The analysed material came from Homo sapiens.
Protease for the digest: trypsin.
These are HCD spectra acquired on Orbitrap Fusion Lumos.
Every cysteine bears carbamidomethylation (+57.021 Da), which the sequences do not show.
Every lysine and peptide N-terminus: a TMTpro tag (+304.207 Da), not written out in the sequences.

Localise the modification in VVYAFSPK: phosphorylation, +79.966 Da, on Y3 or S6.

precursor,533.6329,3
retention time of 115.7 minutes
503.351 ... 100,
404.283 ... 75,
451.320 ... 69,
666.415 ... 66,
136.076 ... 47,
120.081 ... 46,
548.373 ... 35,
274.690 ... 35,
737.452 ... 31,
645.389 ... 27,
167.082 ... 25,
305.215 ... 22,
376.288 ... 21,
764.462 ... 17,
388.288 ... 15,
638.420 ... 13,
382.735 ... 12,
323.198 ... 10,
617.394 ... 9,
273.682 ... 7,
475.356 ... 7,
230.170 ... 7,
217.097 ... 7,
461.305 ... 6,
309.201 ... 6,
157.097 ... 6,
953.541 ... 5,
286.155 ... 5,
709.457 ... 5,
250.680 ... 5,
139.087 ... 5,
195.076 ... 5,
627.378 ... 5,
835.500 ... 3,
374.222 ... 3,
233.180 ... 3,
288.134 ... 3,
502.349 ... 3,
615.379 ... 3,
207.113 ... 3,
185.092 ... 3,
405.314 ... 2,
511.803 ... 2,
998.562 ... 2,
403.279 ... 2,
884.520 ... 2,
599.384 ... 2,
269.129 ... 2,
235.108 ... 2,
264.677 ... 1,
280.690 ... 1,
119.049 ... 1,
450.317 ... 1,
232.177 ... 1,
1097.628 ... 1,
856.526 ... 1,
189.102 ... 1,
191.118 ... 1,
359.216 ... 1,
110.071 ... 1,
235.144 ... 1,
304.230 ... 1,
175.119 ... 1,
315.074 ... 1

The assignment to S6 agrees with b3 at 666.415, b4 at 737.452 and b5 at 884.520, while the assignment to Y3 does not. The modification is on S6: VVYAFS[+79.9663]PK.

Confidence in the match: 99%
Explained peaks:
451.32  y1
548.37  y2
274.69  y2²⁺
404.28  b1
503.35  b2
666.42  b3
737.45  b4
884.52  b5
617.39  y3-H3PO4
309.20  y3-H3PO4²⁺
764.46  y4-H3PO4
382.74  y4-H3PO4²⁺
835.50  y5-H3PO4
998.56  y6-H3PO4
1097.63  y7-H3PO4
953.54  b6-H3PO4
376.29  a1
475.36  a2
638.42  a3
709.46  a4
856.53  a5
207.11  internal-YA-CO
235.11  internal-YA
315.07  internal-FS[+79.9663]
120.08  immonium F
136.08  immonium Y
305.22  whole tag